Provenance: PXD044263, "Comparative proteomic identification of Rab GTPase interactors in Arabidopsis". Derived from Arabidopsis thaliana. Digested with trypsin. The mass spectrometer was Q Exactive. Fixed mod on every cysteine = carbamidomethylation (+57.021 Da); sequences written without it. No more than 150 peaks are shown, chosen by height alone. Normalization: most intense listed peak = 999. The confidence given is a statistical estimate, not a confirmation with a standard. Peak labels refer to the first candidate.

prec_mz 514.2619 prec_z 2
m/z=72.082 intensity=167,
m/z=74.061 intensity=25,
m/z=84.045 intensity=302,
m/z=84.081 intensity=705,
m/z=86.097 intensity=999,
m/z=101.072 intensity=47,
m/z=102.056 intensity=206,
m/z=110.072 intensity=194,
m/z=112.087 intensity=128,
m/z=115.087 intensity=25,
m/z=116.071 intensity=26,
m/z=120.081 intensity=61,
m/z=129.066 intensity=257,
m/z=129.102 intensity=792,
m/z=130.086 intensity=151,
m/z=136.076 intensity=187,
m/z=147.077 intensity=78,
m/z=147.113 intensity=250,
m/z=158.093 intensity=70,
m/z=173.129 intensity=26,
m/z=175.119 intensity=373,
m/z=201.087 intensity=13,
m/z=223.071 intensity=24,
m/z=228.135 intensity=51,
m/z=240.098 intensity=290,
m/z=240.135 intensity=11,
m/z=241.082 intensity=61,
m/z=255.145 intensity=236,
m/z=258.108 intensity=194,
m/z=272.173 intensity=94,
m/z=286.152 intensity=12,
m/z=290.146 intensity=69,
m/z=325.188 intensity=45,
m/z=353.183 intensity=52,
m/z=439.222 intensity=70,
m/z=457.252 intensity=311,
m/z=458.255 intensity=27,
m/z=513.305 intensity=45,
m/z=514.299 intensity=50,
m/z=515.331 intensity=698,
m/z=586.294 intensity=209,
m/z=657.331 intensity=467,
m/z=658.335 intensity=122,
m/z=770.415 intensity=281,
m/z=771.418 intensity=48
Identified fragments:
- immonium E-H2O, 84.045
- immonium L/I, 86.097
- immonium Q, 101.072
- a1, 102.056
- immonium R-NH3, 112.087
- y1-NH3, 158.093
- y1, 175.119
- int AE, 201.087
- b2-H2O, 240.098
- b2-NH3, 241.082
- y2-NH3, 255.145
- b2, 258.108
- y2, 272.173
- b3-H2O, 353.183
- y4, 457.252
- y4 M+1, 458.255
- y5, 586.294
- y6, 657.331
- y6 M+1, 658.335
- y7, 770.415
- y7 M+1, 771.418
Call: EQIAEGQPR
P(correct): 99%
Modifications: none | Precursor error: -0.2 ppm | Intensity explained: 53% | Backbone bonds with an ion: 6 of 8 | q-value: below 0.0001 | Measured neutral mass: 1026.509 Da | Residues whose order the peaks leave open: E1-Q2, G6-Q7